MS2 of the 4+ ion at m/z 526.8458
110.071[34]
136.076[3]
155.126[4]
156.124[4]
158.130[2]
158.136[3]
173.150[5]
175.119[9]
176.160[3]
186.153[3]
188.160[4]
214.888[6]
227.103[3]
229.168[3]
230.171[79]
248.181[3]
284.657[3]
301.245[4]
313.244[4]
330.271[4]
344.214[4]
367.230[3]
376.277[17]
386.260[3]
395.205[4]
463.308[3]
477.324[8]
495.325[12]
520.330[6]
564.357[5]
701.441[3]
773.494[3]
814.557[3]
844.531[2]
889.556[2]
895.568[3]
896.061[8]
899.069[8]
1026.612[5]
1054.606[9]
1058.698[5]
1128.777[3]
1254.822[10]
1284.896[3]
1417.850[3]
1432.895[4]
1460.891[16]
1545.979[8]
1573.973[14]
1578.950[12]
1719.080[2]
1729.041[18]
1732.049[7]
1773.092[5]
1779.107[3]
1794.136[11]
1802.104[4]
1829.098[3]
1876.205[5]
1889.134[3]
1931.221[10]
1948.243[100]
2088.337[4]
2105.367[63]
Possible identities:
1. [TMT6plex]-NLK[TMT6plex]LK[TMT6plex]QQSTK[TMT6plex] - probable
Calculated mass: 2103.3551 Da; Precursor error: -0.5 ppm; Cleavages seen: 6 of 9; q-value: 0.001; Stretches of unproven order: L2-K3, L4-K5
Peak identities:
230.171: intact tag
344.214: b1
376.277: y1
477.324: y2
564.357: y3
814.557: b3
1284.896: b5

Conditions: The analysed material came from Homo sapiens. Conditions of this sample: strain: iPSC line with NKX2-1 GFP and SFTPC tdTomato reporters; material: iPSC-derived alveolar epithelial type 2 cells; genotype: doxycycline-inducible KRAS G12D in AAVS1; extract: whole proteome; tmt mix: doxycycline vs vehicle. The sample was digested using trypsin. Measurements were performed with Q Exactive HF-X as the instrument. These are deconvoluted peaks, so an ion of higher charge, the precursor included, can appear at its 1+ m/z.